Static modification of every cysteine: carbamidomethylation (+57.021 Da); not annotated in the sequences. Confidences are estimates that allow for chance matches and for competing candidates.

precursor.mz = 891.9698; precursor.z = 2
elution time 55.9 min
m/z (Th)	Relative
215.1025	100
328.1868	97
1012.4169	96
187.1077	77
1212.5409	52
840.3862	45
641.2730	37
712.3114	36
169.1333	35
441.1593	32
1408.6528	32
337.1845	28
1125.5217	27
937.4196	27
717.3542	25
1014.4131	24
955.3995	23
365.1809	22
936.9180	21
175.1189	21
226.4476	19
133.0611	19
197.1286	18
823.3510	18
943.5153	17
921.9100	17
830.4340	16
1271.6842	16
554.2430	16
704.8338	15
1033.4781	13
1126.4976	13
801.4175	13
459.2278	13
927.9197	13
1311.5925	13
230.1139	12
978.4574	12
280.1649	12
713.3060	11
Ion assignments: 175.1189 (y1) | 717.3542 (y6) | 830.4340 (y7) | 943.5153 (y8) | 1271.6842 (y11) | 365.1809 (b4) | 337.1845 (a4)
Best candidate: (pyro)-QGPVFTNLLLADEINR
Chance of being right: 0.90
Modified residues: cyclisation to pyroglutamate on the N-terminus | Chemical formula: C80H127N21O25 | Monoisotopic mass: 1781.9312 Da | Mass error: -3.4 ppm | Explained intensity: 12% | Bond coverage: 6 of 15 | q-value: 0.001 | Observed mass: 1781.925 Da

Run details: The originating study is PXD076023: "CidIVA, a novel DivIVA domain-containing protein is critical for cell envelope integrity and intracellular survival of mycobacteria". The study examines the function of DivIVA-domain proteins of Mycobacterium smegmatis, here the interaction partners of Msm5083 in lipid biogenesis. Anti-FLAG immunoprecipitates from a strain expressing 3XFLAG-tagged Msm5083 and from a control strain carrying the empty 3XFLAG vector, both grown 12 h, were compared in four biological replicates each. Experimental condition: organism: Mycobacterium smegmatis; material: cell lysate immunoprecipitate; treatment: anti-FLAG pull-down; time: 12 h growth. The digestion used trypsin. Note that the data were acquired on orbitrap with HCD fragmentation.